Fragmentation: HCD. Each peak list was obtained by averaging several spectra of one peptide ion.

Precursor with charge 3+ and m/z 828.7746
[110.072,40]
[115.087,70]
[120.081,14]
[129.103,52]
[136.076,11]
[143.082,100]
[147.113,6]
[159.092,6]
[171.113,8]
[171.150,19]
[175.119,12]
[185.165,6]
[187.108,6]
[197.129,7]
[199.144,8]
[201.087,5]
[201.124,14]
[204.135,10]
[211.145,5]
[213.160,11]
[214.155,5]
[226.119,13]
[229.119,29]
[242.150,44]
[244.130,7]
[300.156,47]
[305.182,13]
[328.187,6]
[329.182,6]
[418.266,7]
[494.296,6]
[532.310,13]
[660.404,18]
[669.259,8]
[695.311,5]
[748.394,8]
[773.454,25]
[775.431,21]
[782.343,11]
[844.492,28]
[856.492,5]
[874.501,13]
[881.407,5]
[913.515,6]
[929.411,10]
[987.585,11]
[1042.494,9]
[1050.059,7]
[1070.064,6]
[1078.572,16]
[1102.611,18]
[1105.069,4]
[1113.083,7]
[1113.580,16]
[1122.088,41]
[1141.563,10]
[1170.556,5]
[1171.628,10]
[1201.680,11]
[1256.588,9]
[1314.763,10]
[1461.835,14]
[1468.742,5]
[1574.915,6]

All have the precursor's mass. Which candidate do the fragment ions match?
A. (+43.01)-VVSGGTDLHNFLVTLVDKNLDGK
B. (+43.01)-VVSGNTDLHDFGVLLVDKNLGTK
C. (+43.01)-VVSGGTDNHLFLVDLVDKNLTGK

Answer: C ((+43.01)-VVSGGTDNHLFLVDLVDKNLTGK). Count the b and y ions that match: 15 for A, 16 for B and 25 for C.

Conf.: 99%
Identified fragments: 110.07 imm H; 115.09 a1; 120.08 imm F; 129.10 y1-18; 143.08 b1; 147.11 y1; 185.17 int. LV-28; 187.11 y2-17; 201.12 y4-17^2; 204.14 y2; 213.16 int. LV; 214.16 a2; 229.12 int. DL; 242.15 b2; 244.13 int. DK; 305.18 y3; 328.19 int. LVD; 329.18 b3; 418.27 y4; 494.30 y9^2; 532.31 y5; 660.40 y6; 748.39 y21^3; 775.43 y7; 856.49 y15^2; 874.50 y8; 913.52 y16^2; 987.59 y9; 1050.06 y19^2; 1070.06 y20-17^2; 1078.57 y20^2; 1102.61 y10; 1113.08 y21-18^2; 1113.58 y21-17^2; 1122.09 y21^2; 1170.56 b11; 1171.63 y22^2; 1201.68 y11; 1314.76 y12; 1461.84 y13; 1574.92 y14